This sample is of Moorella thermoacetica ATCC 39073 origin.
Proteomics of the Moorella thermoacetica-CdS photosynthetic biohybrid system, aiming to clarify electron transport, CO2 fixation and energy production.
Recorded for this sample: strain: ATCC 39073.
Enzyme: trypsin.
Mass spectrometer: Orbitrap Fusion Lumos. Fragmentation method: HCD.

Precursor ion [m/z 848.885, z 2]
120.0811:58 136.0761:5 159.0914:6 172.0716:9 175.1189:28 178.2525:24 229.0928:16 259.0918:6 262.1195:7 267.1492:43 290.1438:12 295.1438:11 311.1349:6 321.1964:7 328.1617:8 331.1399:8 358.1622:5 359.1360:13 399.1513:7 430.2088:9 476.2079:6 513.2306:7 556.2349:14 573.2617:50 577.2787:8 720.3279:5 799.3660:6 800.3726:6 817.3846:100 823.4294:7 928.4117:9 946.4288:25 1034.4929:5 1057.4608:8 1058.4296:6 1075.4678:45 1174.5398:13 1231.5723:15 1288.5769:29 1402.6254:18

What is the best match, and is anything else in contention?
FFNGGVEEPFPGEDR [very strong]

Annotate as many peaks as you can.
- 817.3846: y7
- 120.0811: imm(F)
- 573.2617: y5
- 1075.4678: y9
- 267.1492: a2
- 1288.5769: y12
- 175.1189: y1
- 946.4288: y8
- 1402.6254: y13
- 229.0928: internal NGG
- 1231.5723: y11
- 556.2349: y5-17
- 1174.5398: y10
- 290.1438: y2
- 295.1438: b2
- 928.4117: y8-18
- 172.0716: internal NG
- 1057.4608: y9-18
- 328.1617: internal NGGV
- 262.1195: internal FN
- 399.1513: internal PGED
- 259.0918: internal EE
- 476.2079: y4
- 800.3726: y7-18+i
- 1058.4296: y9-17
- 799.3660: y7-18
- 358.1622: internal VEE
- 720.3279: y6

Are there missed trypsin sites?
Zero.

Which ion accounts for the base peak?
The ion y7 gives the peak at m/z 817.3846; it corresponds to the last 7 residues (PFPGEDR), charge 1+.

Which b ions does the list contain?
b2.

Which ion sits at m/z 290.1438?
m/z 290.1438 = y2; the last 2 residues (DR), charge 1+.